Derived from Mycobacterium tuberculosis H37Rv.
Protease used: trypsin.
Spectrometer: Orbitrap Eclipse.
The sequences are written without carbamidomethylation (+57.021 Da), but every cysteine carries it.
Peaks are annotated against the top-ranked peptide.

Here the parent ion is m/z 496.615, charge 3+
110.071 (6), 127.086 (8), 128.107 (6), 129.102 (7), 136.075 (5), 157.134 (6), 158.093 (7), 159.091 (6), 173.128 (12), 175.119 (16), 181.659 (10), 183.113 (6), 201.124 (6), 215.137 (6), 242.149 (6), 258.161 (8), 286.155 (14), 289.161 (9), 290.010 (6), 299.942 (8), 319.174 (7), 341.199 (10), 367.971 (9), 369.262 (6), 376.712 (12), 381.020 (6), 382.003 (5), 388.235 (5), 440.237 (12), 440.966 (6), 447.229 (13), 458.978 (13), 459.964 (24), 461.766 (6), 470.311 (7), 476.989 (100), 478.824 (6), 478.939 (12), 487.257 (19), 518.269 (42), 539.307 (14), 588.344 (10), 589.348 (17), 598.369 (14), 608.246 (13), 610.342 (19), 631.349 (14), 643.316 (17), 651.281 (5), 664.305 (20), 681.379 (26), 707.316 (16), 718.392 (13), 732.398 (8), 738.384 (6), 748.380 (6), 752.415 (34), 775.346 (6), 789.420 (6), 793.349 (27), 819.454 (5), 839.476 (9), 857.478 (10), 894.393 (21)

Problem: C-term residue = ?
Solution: R = arginine.

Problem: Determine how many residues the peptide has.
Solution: 14 residues long.

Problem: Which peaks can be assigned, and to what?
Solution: y1 (175.119) | y3 (319.174) | y4 (447.229) | y5 (518.269) | y6 (631.349) | y7 (732.398) | y8 (789.420) | b3 (369.262) | b4 (470.311) | b5 (598.369) | b8 (857.478) | y1-NH3 (158.093) | b6-H2O++ (341.199) | b8-H2O (839.476)

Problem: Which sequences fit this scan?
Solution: {"RVITQTGTIAQSGR": "99%"}
Probably mixed in: AGIAAAVHAGR (2+, m/z 497.28): b3 (242.149) | y4 (440.237) | y5 (539.307) | y6 (610.342) | y7 (681.379) | y8 (752.415)